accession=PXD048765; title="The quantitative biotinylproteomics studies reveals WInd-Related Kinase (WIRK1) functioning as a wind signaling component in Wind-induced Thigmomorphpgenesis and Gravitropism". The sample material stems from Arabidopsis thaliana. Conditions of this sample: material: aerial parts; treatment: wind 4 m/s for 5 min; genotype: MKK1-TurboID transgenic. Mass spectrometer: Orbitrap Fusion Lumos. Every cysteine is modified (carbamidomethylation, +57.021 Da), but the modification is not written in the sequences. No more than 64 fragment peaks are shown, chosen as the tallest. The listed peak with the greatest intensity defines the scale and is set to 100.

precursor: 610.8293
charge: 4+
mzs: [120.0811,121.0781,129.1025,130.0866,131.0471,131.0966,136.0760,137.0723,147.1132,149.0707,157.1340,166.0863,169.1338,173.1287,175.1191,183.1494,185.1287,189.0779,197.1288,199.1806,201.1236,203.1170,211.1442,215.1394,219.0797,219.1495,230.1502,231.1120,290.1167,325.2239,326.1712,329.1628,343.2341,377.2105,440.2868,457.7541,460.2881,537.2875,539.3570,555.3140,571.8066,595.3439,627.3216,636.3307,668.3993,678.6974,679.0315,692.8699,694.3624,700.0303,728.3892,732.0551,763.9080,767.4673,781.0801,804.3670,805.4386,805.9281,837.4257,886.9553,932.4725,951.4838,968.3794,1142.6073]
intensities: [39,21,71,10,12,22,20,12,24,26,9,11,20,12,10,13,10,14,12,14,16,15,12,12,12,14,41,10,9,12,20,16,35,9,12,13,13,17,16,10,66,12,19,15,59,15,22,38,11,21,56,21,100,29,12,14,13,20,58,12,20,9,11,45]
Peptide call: TKIPVEVM[+15.9949]AALEPIKDNEEAVK
Confidence in the match: firm, 99%
Also possible: none
Molecular formula: C107H182N26O36S
Theoretical neutral mass: 2439.2931 Da
Mass error: -2.0 ppm
Matched intensity: 65%
Protein: Methylenetetrahydrofolate reductase (NADH) 2 (MTHFR2, O80585)
Position in protein: 239-260
Neutral mass: 2439.288 Da
Annotated peaks:
| m/z | ion |
|---|---|
| 147.1132 | y1 |
| 804.3670 | y7 |
| 932.4725 | y8 |
| 1142.6073 | y10 |
| 571.8066 | y10 2+ |
| 636.3307 | y11 2+ |
| 692.8699 | y12 2+ |
| 728.3892 | y13 2+ |
| 763.9080 | y14 2+ |
| 837.4257 | y15 2+ |
| 886.9553 | y16 2+ |
| 951.4838 | y17 2+ |
| 700.0303 | y19 3+ |
| 230.1502 | b2 |
| 343.2341 | b3 |
| 440.2868 | b4 |
| 539.3570 | b5 |
| 668.3993 | b6 |
| 767.4673 | b7 |
| 457.7541 | b8 2+ |
| 129.1025 | y1-H2O |
| 130.0866 | y1-NH3 |
| 627.3216 | y11-H2O 2+ |
| 325.2239 | b3-H2O |
| 157.1340 | int AL-CO |
| 169.1338 | int PV-CO |
| 183.1494 | int IP-CO |
| 185.1287 | int AL |
| 197.1288 | int PV |
| 211.1442 | int IP |
| 219.0797 | int M[+15.9949]A |
| 290.1167 | int M[+15.9949]AA |
| 326.1712 | int PVE |